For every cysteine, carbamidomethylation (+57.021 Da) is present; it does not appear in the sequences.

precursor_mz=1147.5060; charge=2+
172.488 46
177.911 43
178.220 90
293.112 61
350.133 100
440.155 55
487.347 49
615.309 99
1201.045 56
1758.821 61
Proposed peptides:
* YEGWPEVVEMEGCIPQKQD [low, 60%]
Measured neutral mass: 2292.997 Da
Labelled peaks:
293.11 b(2)
350.13 b(3)
615.31 y(5)
1758.82 y(15)

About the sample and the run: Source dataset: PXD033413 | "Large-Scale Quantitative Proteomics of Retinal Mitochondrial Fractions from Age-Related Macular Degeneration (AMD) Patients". The sample analysed here came from Homo sapiens. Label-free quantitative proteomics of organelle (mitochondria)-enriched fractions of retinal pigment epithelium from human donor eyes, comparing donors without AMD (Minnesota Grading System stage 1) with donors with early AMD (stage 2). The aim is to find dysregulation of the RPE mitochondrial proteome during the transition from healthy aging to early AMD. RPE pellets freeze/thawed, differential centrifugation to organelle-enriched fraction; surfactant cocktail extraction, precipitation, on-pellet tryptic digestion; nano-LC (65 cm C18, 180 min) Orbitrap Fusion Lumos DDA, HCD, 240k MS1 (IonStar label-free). Experimental condition: material: retinal pigment epithelium, organelle-enriched fraction; clinical group: no AMD (Minnesota Grading System stage 1). Digestion: trypsin. The instrument in this experiment was Orbitrap Fusion Lumos.